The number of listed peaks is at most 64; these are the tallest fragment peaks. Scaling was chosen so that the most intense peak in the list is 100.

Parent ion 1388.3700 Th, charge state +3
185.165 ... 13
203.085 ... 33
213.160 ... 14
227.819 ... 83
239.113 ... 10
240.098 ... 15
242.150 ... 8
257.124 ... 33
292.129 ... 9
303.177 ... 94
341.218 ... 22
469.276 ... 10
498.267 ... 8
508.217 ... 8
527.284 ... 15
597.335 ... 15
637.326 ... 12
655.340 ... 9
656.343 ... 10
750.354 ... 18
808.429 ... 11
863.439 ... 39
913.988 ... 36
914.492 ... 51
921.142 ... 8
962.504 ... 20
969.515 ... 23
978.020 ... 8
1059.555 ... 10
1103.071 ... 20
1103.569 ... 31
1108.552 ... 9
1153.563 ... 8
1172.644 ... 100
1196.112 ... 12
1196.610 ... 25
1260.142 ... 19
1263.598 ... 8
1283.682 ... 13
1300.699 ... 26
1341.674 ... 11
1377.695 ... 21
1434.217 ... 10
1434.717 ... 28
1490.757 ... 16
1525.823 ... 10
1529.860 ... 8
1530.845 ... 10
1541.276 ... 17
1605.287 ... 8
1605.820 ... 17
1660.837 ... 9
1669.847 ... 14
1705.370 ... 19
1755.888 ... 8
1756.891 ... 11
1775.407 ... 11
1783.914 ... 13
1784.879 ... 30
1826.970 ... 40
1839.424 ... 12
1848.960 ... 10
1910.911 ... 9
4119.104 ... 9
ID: VLQQQGTAQQTLNAYQWSYQPAETKQPIVLNFADQR
Estimated confidence: 0.99
Modified residues: none
Formula: C185H284N52O58
Calculated monoisotopic mass: 4162.0872 Da
Intensity explained: 72%
Bond coverage: 22 of 35
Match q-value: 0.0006
Measured neutral mass: 4162.088 Da
Order taken from the database: V1-L2, G6-Q9, N13-A14, P21-E23, T24-K25, P27-I28, N31-D34, Q35-R36
Labelled peaks: 1172.644 (y10), 303.177 (y2), 914.492 (y16++ isotope), 1826.970 (y16), 863.439 (y7), 913.988 (y16++), 257.124 (QQ internal), 1103.569 (y19++ isotope), 1434.717 (y24++ isotope), 1300.699 (y11), 1196.610 (y20++ isotope), 969.515 (y17-NH3++), 341.218 (b3), 1103.071 (y19++), 962.504 (y8), 1260.142 (y21++), 750.354 (y6), 1541.276 (y26++), 1490.757 (y25++), 527.284 (PAETK internal), 597.335 (b5), 213.160 (b2), 1783.914 (y31++), 185.165 (a2), 1283.682 (y11-NH3), 1196.112 (y20++), 637.326 (b6-NH3), 1839.424 (y32-NH3++), 1756.891 (b16-NH3 isotope), 808.429 (b8-H2O), 1341.674 (y22++), 469.276 (b4), 1434.217 (y24++), 1059.555 (y18++), 655.340 (PAETKQ internal), 292.129 (YQ internal), 1660.837 (y28-NH3++), 242.150 (LQ internal), 1755.888 (b16-NH3), 1605.287 (y27++), 1529.860 (y13), 978.020 (y17++), 498.267 (LQQQ internal)

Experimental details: Proteolysis: trypsin. Source instrument: Orbitrap Exploris 240.